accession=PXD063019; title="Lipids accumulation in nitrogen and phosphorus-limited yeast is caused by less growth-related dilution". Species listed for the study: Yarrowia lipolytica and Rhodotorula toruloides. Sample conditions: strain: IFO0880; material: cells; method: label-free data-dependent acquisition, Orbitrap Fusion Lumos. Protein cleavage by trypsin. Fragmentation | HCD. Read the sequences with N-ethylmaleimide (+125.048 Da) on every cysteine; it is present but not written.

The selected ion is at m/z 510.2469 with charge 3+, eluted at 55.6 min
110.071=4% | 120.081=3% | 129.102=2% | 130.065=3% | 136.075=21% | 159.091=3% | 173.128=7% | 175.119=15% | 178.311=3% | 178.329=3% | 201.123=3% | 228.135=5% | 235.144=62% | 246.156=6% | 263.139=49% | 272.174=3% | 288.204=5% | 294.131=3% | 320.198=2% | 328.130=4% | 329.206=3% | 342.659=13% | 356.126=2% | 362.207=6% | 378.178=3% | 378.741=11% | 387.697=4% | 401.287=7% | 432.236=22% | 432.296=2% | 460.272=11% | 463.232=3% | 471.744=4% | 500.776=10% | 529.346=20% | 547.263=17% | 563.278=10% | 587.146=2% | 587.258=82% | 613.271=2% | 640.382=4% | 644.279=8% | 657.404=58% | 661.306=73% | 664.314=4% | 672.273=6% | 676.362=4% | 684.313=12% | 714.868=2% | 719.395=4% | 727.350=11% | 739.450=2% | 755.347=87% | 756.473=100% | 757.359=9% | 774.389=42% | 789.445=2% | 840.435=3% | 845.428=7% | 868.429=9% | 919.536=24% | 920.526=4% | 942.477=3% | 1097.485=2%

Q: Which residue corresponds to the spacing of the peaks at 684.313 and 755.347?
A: Delta = 71.034; match: alanine (A) (residue mass 71.037).

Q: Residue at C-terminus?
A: Arginine, i.e. R.

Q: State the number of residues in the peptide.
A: A total of 12 residues.

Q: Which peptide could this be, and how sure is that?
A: REWDPALNDWAR (99%)

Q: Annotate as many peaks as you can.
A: 755.347 (b6) | 587.258 (b4) | 661.306 (y5) | 774.389 (y6) | 432.236 (y3) | 547.263 (y4) | 175.119 (y1) | 342.659 (b5²⁺) | 684.313 (b5) | 727.350 (a6) | 757.359 (y6-NH3) | 868.429 (b7) | 644.279 (y5-NH3) | 845.428 (y7) | 246.156 (y2) | 228.135 (internal-LN) | 387.697 (y6²⁺) | 471.744 (y8²⁺) | 463.232 (y8-NH3²⁺) | 840.435 (a7) | 942.477 (y8) | 159.091 (imm W) | 294.131 (b4²⁺) | 378.178 (b6²⁺)
Probably co-isolated: VYVQQLLR/2 at m/z 509.81, with 263.139 (b2) | 288.204 (y2) | 362.207 (b3) | 401.287 (y3) | 529.346 (y4) | 657.404 (y5) | 756.473 (y6) | 919.536 (y7)